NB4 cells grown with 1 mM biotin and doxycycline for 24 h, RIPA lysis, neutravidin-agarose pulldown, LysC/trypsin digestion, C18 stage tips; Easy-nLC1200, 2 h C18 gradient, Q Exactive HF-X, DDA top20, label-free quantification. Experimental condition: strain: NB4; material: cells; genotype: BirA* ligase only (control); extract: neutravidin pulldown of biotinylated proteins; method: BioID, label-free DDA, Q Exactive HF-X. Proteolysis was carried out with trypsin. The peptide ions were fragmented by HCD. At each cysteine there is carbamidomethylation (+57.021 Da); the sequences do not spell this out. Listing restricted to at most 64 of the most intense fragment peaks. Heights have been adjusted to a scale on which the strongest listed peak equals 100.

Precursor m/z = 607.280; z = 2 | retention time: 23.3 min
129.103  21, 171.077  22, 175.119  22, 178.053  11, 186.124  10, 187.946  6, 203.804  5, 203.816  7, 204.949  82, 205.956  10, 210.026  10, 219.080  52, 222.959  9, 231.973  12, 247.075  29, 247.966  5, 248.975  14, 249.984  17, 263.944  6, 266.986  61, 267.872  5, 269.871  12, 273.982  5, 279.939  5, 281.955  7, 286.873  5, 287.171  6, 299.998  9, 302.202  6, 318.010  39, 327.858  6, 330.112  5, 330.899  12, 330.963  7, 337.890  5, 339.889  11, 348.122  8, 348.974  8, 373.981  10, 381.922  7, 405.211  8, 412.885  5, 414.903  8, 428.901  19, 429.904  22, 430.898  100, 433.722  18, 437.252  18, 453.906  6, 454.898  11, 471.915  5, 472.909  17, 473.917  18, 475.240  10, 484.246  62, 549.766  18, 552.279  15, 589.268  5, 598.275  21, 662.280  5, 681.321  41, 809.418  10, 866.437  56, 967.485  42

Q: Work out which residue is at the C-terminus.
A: Arginine, R.

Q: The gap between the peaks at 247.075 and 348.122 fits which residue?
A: The gap equals 101.047 and corresponds to threonine (T), which has a residue mass of 101.048.

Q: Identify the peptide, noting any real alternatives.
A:
#1 DMTGKEDVYR - 99%

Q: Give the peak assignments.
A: 175.12 is y1, 219.08 is a2, 247.08 is b2, 287.17 is TGK internal, 330.11 is b3-H2O, 348.12 is b3, 405.21 is y6++, 433.72 is y7++, 437.25 is y3, 475.24 is y8-H2O++, 484.25 is y8++, 549.77 is y9++, 552.28 is y4, 598.28 is p-H2O++, 662.28 is b6, 681.32 is y5, 809.42 is y6, 866.44 is y7, 967.49 is y8